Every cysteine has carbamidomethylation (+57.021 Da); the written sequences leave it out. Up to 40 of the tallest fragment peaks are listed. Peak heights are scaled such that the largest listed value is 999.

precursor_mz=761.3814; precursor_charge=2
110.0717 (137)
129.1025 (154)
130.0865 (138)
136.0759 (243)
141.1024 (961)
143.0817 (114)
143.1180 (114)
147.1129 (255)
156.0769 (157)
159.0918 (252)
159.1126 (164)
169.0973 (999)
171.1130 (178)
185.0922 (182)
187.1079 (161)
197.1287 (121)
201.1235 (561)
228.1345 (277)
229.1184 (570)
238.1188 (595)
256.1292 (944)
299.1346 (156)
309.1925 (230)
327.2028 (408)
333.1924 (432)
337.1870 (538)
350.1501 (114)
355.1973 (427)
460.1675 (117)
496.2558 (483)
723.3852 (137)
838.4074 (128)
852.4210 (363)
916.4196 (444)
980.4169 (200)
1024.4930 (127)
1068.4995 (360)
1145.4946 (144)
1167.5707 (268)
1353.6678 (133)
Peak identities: y(1) +K 147.1129; y(2) +W 333.1924; y(3) +Y 496.2558; y(5) +NI 723.3852; y(6) +D 838.4074; y(8) +TE 1068.4995; y(9) +V 1167.5707; y(11) +SV 1353.6678; b(2) +PA 169.0973; b(3) +S 256.1292; b(4) +V 355.1973; y(1)-H2O 129.1025; y(1)-NH3 130.0865; b(3)-H2O 238.1188; b(4)-H2O 337.1870; a(2) 141.1024; a(3) 228.1345; a(4) 327.2028; int. SV-CO 159.1126; int. SV 187.1079; int. VT 201.1235; int. YW 350.1501; int. TEDN 460.1675; immonium Y 136.0759; immonium W 159.0918
Top candidate: PASVVTEDNIYWK, 99%
Elemental formula: C70H104N16O22; Calculated monoisotopic mass: 1520.7511 Da; Intensity explained: 74%; Protein: U3 small nucleolar RNA-associated protein 15 homolog (LOC118274166, A0A2H1WFH4); Location: 19-31; Order not shown by the fragments: P1-A2, T6-E7, N9-I10

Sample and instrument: The study covers Spodoptera frugiperda and Trichoplusia ni. The sample: strain: Sf21; material: cells; extract: tryptic peptides, high pH reversed-phase prefractionated; method: MaxQuant Andromeda peak list, HCD FTMS. Protease: trypsin. Peaks come from MaxQuant's processed lists, in which most multiply charged fragments are given as 1+.